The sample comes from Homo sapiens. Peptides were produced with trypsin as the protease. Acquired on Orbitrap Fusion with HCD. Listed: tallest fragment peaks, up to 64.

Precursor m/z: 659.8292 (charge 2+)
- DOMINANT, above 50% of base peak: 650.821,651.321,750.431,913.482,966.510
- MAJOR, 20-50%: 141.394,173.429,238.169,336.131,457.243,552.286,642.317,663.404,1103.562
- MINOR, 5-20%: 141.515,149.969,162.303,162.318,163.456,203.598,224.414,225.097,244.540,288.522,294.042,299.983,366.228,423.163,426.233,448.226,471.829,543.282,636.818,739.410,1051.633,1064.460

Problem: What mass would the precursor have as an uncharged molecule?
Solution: It is 1317.644 Da, since (m/z − 1.00728) × 2 gives that value.

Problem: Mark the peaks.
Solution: [(238.169, "y2"), (366.228, "y3"), (663.404, "y6"), (750.431, "y7"), (966.510, "y9"), (1103.562, "y10"), (552.286, "y10^2"), (543.282, "y10-18^2"), (336.131, "b3-17"), (423.163, "b4-17"), (1064.460, "b10-17"), (650.821, "precursor-18^2"), (651.321, "precursor-17^2"), (225.097, "int. SH"), (426.233, "int. PSLQ")]

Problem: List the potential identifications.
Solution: QSHSESPSLQSK(+4.03) [99%]

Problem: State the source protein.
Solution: Serine/arginine repetitive matrix protein 2 (SRRM2, Q9UQ35), residues 1078 to 1089.

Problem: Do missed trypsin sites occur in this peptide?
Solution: Zero missed sites.

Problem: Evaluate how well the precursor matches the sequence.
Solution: Theoretical m/z = 659.8304, thus error = -1.8 ppm.

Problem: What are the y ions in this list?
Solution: y2, y3, y6, y7, y9 and y10.